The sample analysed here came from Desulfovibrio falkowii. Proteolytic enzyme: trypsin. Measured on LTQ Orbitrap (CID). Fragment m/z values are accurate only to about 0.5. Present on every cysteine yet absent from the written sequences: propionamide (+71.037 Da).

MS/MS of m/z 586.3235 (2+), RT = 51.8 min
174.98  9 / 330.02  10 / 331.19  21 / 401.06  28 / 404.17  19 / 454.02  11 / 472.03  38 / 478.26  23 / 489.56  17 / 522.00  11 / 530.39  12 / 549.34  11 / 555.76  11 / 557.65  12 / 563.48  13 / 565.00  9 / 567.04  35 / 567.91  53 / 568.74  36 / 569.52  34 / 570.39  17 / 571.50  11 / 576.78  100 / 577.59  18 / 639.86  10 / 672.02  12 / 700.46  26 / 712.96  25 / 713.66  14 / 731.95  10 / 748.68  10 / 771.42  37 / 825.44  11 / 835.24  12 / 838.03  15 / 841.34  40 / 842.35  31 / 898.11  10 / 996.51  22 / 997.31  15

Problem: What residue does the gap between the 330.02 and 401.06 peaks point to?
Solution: The two peaks differ by 71.04; this matches alanine (A), residue mass 71.04.

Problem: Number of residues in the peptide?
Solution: Residue count: 11.

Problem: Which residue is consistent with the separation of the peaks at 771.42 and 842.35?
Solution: The gap amounts to 70.93; the matching residue is alanine (A) at residue mass 71.04.

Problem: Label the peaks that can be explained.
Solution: y1 at 174.98, y3 at 331.19, y6 at 700.46, y7 at 771.42, y8 at 842.35, y9++ at 478.26, b3 at 330.02, b4 at 401.06, b5 at 472.03, b8 at 841.34, y8-NH3 at 825.44, b5-H2O at 454.02

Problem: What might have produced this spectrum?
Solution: TDIAALQQGVR
Probability: 99%

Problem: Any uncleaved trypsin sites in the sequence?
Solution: None present.